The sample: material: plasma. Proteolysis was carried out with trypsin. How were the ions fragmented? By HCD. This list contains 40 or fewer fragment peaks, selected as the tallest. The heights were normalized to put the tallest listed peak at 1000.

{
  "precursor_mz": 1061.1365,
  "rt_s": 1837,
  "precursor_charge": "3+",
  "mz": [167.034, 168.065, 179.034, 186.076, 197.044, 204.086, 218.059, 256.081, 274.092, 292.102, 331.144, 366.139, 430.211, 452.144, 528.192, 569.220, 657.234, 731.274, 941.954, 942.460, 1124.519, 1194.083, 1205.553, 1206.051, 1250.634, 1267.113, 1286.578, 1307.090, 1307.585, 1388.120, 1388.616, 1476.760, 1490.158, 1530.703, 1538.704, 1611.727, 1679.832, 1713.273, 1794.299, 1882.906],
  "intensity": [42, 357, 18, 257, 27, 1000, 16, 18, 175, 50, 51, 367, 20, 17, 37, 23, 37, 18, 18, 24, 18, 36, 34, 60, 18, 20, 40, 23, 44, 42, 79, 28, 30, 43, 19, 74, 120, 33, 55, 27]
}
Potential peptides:
1. C[Carbamidomethyl]GLVPVLAENYNK carrying about 1705 Da of N-glycan of unsettled composition [strong]
Observed mass: 3180.388 Da
Annotation: 218.059 (b2), 331.144 (b3), 430.211 (b4), 168.065 (HexNAc-2H2O), 186.076 (HexNAc-H2O), 204.086 (HexNAc), 366.139 (HexHexNAc), 528.192 (Hex2HexNAc), 941.954 (Y2^2), 1476.760 (Y0), 1679.832 (Y1), 1882.906 (Y2), 942.460 (Y2^2 M+1)